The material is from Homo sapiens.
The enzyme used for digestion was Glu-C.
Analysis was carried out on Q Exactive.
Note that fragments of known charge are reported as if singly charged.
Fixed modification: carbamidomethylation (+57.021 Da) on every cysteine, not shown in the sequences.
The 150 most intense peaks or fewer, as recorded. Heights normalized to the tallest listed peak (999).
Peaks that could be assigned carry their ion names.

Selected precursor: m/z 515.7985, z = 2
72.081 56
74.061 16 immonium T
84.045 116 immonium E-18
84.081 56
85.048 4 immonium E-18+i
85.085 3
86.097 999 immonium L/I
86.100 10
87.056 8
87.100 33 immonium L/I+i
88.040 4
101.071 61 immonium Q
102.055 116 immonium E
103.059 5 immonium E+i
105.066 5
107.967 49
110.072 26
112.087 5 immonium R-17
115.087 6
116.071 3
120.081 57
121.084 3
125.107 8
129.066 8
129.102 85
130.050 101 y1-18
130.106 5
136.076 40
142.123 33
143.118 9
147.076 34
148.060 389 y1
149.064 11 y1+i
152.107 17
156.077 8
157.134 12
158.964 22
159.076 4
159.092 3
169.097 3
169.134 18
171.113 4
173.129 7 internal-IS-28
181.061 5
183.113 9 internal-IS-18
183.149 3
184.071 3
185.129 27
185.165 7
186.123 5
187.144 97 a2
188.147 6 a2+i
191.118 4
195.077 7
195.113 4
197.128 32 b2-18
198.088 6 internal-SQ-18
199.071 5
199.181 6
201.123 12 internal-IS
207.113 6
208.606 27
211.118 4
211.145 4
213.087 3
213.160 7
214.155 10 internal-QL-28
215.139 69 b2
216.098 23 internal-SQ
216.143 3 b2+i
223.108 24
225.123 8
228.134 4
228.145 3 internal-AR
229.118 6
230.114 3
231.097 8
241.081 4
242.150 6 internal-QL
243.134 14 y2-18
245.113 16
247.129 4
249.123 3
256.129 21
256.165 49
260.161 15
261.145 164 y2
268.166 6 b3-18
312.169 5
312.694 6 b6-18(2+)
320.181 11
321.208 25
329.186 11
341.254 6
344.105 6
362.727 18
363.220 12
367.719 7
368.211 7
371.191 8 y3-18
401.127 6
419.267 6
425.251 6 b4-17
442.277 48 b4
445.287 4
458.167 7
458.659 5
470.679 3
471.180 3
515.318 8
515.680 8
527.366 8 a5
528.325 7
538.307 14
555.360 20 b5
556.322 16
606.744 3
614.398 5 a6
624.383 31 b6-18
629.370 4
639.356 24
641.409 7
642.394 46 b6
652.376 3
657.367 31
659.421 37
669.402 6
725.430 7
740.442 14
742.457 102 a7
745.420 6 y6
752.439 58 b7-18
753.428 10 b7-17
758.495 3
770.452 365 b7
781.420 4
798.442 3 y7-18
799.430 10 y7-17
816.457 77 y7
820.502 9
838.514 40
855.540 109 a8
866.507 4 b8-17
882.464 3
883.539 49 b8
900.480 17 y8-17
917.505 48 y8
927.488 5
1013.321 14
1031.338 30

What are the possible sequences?
#1 LTARISQLE: 99%

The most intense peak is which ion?
m/z 86.097, ion immonium L/I, the immonium ion of leucine or isoleucine.

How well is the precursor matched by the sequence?
The calculated value is m/z 515.7982, and the resulting error is +0.6 ppm.